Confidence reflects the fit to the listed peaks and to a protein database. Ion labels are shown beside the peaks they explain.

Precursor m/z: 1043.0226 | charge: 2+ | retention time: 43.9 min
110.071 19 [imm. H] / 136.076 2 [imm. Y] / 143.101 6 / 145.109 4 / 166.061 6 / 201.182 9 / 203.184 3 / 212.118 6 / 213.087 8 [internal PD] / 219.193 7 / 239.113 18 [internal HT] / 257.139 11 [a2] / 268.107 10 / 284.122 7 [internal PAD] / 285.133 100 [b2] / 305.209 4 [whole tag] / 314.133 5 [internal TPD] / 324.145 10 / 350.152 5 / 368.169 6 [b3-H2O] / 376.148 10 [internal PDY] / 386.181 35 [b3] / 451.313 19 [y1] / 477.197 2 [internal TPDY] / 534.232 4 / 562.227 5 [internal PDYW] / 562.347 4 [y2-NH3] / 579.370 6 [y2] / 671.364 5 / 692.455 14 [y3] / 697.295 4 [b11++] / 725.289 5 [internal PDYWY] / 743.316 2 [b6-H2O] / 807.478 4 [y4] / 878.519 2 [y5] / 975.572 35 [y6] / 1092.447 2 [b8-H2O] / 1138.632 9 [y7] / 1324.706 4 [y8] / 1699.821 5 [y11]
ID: FHTPDYWYPADLQK[iTRAQ8plex]
Reliability: very high
Modified residues: an iTRAQ 8-plex tag on K14; Elemental formula: C93[13C]7H137N22[15N]O26; Cleavages seen: 10 of 13; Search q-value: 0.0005; Taxon: Ctenopharyngodon idella; Neutral mass: 2084.031 Da; Residues whose order the peaks leave open: F1-H2, P4-Y6

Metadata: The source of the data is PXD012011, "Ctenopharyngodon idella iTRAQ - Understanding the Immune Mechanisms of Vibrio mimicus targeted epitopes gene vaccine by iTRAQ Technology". Source species: Ctenopharyngodon idella. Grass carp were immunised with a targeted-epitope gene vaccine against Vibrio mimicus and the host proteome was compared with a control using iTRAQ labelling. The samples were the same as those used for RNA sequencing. Cleavage enzyme: trypsin. Instrument: Q Exactive.